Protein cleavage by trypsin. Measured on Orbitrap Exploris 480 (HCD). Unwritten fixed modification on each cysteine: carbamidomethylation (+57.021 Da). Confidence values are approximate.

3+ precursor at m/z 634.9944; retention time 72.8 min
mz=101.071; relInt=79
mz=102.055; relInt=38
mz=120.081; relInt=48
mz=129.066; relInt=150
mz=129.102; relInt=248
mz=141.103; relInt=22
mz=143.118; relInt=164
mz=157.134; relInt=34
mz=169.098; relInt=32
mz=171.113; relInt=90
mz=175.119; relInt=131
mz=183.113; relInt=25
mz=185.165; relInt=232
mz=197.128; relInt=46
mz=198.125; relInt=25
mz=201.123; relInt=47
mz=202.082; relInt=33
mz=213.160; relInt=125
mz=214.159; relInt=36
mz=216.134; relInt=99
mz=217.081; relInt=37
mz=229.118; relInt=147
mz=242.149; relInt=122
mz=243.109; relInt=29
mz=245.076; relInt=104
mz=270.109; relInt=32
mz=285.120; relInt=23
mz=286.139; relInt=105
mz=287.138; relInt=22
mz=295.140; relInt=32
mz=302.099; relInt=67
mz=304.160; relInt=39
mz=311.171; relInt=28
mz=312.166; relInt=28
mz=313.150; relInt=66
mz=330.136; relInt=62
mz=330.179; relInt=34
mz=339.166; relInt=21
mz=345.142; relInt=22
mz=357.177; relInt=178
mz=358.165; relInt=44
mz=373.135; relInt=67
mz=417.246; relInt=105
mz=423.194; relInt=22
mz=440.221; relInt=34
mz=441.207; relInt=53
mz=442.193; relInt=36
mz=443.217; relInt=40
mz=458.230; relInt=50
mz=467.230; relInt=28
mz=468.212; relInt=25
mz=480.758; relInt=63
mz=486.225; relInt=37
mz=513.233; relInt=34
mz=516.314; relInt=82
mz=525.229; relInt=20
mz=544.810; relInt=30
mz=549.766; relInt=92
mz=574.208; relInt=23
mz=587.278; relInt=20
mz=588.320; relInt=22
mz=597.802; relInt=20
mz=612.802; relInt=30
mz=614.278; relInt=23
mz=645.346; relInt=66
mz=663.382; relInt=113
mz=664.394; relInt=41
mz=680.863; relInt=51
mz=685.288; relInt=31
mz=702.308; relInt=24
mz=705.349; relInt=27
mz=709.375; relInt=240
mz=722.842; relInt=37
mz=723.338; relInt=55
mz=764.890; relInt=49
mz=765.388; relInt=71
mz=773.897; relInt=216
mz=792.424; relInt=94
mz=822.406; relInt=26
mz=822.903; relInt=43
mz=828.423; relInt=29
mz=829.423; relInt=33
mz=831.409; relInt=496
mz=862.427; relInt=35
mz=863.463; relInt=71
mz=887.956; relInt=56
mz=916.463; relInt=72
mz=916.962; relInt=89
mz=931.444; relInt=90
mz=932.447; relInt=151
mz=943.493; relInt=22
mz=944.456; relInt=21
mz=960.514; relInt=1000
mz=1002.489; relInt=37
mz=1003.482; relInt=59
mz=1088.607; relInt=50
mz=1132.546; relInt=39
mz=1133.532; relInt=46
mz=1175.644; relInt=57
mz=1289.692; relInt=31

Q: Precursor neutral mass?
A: 1901.961 Da, i.e. (m/z − 1.00728) × 3.

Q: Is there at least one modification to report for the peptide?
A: No, none to report.

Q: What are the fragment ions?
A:
m/z 175.12: y1
m/z 304.16: y2
m/z 417.25: y3
m/z 516.31: y4
m/z 663.38: y5
m/z 792.42: y6
m/z 863.46: y7
m/z 960.51: y8
m/z 480.76: y8++
m/z 1088.61: y9
m/z 544.81: y9++
m/z 1175.64: y10
m/z 588.32: y10++
m/z 1289.69: y11
m/z 645.35: y11++
m/z 680.86: y12++
m/z 709.38: y13++
m/z 773.90: y14++
m/z 831.41: y15++
m/z 887.96: y16++
m/z 916.46: y17++
m/z 129.07: b2
m/z 242.15: b3
m/z 357.18: b4
m/z 614.28: b7
m/z 287.14: y2-NH3
m/z 943.49: y8-NH3
m/z 764.89: y14-H2O++
m/z 765.39: y14-NH3++
m/z 822.41: y15-H2O++
m/z 822.90: y15-NH3++
m/z 339.17: b4-H2O
m/z 468.21: b5-H2O
m/z 525.23: b6-H2O
m/z 101.07: a2
m/z 141.10: int PA-CO
m/z 143.12: int GL-CO
m/z 169.10: int PA
m/z 171.11: int GL
m/z 198.13: int SK-H2O
m/z 201.12: int LD-CO
m/z 202.08: int NS
m/z 216.13: int SK
m/z 217.08: int DE-CO
m/z 229.12: int LD
m/z 243.11: int GAN
m/z 245.08: int DE
m/z 286.14: int GLD
m/z 302.10: int DEG
m/z 312.17: int NSK-H2O
m/z 330.18: int NSK
m/z 373.14: int DEGA
m/z 102.06: imm. E
m/z 120.08: imm. F
m/z 916.96: y17++ 13C

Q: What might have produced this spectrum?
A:
#1 AGLDEGANSKPAEFVIER	good, 90%
Probably mixed in: VLEDPSQEAPEYVHMR/3 at m/z 633.97, with b2 213.16, y3 443.22, y5 705.35, y7 931.44, y8 1002.49